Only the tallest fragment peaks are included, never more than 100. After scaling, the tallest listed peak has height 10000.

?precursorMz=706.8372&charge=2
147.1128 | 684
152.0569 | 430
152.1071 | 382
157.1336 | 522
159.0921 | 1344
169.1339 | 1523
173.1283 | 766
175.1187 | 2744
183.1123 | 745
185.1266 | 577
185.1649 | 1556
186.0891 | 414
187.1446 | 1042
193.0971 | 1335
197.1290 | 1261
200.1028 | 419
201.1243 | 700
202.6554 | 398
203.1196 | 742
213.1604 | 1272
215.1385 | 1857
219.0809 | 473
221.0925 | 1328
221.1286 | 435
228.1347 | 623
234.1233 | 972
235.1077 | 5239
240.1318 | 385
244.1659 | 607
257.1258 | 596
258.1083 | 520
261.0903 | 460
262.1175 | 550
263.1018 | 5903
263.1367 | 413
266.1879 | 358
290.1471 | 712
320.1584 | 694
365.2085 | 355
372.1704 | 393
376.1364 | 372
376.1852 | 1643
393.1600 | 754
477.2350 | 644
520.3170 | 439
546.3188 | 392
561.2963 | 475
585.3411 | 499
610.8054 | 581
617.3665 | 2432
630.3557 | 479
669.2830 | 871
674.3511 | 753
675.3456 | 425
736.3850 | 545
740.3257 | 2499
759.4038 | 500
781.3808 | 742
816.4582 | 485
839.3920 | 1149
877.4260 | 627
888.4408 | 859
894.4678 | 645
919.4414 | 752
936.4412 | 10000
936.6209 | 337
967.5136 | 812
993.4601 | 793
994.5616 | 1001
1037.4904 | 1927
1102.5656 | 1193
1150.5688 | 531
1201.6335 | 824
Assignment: DFLTPVASYEDR
Match confidence: near certain
Other contenders: none found
Formula: C63H93N15O22
Calculated mass: 1411.6620 Da
Precursor error: -1.5 ppm
Backbone bonds with an ion: 8 of 11
Protein: Homogentisate 1,2-dioxygenase (hmgA, Q1LF37)
Precursor neutral mass: 1411.660 Da
Peak assignments: 936.4412 (y8), 263.1018 (b2), 235.1077 (a2), 175.1187 (y1), 740.3257 (y6), 1037.4904 (y9), 215.1385 (int LT), 376.1852 (b3), 169.1339 (int PV-CO), 197.1290 (int PV), 839.3920 (y7), 187.1446 (int LT-CO), 669.2830 (y5), 290.1471 (y2), 477.2350 (b4), 1150.5688 (y10)
Probably mixed in: IVVTIEEGVAEVR [z=2] - 213.1604 (b2), 630.3557 (y6), 759.4038 (y7), 888.4408 (y8), 1102.5656 (y10), 1201.6335 (y11)

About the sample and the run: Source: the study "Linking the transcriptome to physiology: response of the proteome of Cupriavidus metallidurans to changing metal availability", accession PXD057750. Organism: Cupriavidus metallidurans CH34. Digestion enzyme: trypsin. Acquisition: HCD on Orbitrap Exploris 480.